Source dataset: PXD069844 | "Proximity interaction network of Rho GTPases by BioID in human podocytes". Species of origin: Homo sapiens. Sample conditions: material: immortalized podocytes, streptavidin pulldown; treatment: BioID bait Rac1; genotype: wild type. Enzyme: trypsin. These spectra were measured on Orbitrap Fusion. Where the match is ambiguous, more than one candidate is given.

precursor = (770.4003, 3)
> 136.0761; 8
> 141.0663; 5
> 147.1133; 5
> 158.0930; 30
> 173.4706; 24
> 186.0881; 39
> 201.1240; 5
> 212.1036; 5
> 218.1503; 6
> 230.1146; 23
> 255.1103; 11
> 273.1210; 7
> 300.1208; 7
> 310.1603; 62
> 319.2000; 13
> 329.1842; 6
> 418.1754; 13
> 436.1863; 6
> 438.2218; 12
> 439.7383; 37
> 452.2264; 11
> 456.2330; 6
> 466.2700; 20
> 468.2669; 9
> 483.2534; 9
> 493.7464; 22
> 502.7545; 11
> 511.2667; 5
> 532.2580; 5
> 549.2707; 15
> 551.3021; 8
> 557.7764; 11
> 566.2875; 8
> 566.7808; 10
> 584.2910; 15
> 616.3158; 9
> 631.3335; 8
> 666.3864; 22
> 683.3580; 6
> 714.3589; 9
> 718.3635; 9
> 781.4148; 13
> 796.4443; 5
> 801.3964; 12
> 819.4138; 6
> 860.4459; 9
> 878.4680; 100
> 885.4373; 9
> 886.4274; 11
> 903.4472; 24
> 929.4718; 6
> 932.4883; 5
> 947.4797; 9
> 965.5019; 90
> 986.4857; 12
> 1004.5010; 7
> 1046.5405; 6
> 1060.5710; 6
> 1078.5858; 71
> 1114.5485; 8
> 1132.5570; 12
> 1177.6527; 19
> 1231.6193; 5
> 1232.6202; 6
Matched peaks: 147.1133 is y1 +K, 218.1503 is y2 +A, 319.2000 is y3 +T, 466.2700 is y4 +F, 666.3864 is y6 +SL, 781.4148 is y7 +D, 878.4680 is y8 +P, 439.7383 is y8++, 965.5019 is y9 +S, 483.2534 is y9++, 1078.5858 is y10 +L, 1177.6527 is y11 +V, 186.0881 is b2 +NA, 273.1210 is b3 +S, 436.1863 is b4 +Y, 549.2707 is b5 +L, 903.4472 is b6 +K[Biotin], 452.2264 is b6++, 1004.5010 is b7 +T, 502.7545 is b7++, 1132.5570 is b8 +Q, 566.7808 is b8++, 1231.6193 is b9 +V, 616.3158 is b9++, 1046.5405 is b17++, 201.1240 is y2-NH3, 1060.5710 is y10-H2O, 255.1103 is b3-H2O, 418.1754 is b4-H2O, 885.4373 is b6-H2O, 886.4274 is b6-NH3, 986.4857 is b7-H2O, 493.7464 is b7-H2O++, 1114.5485 is b8-H2O, 557.7764 is b8-H2O++, 158.0930 is a2, 212.1036 is int TQ-H2O, 230.1146 is int TQ, 300.1208 is int SPD, 329.1842 is int TQV, 438.2218 is int K[Biotin]T-H2O, 456.2330 is int K[Biotin]T, 468.2669 is int LK[Biotin], 584.2910 is int K[Biotin]TQ, 631.3335 is int YLK[Biotin], 683.3580 is int K[Biotin]TQV, 718.3635 is int SYLK[Biotin], 136.0761 is Imm-Y, 1232.6202 is b9 isotope
Peptide: NASYLK[Biotin]TQVLSPDSLFTAK
Estimated confidence: 0.90
Modifications: biotinylation on K6
Molecular formula: C104H165N25O32S
Monoisotopic mass: 2308.1773 Da
Explained intensity: 82%
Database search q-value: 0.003
Protein match: Afadin (AFDN, P55196)
Location: 1711-1729
Precursor neutral mass: 2308.179 Da
Residues whose order the peaks leave open: N1-A2, S14-L15